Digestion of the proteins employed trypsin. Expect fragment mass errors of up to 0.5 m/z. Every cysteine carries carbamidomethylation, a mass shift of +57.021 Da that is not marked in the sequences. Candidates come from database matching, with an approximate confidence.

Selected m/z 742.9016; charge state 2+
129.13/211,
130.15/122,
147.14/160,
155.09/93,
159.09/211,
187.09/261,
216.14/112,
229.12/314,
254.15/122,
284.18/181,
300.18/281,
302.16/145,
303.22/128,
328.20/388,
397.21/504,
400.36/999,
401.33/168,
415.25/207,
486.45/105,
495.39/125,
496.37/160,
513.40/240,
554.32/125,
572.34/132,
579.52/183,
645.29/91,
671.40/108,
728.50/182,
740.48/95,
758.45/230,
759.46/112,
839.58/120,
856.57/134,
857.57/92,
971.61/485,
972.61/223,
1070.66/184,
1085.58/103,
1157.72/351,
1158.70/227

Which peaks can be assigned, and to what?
{"y1": 147.14, "y3": 303.22, "y4": 400.36, "y5": 513.40, "y7": 728.50, "y8": 856.57, "y9": 971.61, "y10": 1070.66, "y11": 1157.72, "y11++": 579.52, "b2": 229.12, "b3": 328.20, "b4": 415.25, "b10": 1085.58, "y1-H2O": 129.13, "y5-H2O": 495.39, "y8-NH3": 839.58, "b4-H2O": 397.21, "a3": 300.18, "y9++ or a5": 486.45, "y5-NH3 or b5-H2O": 496.37, "y4 iso1": 401.33, "y8 iso1": 857.57, "y9 iso1": 972.61, "y11 iso1": 1158.70}

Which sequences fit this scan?
1) [Acetyl]-ADVSVDQSKLPGVK: near certain

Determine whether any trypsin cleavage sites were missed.
n = 1; after K9.

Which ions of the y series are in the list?
y1, y3, y4, y5, y7, y8, y9, y10 and y11.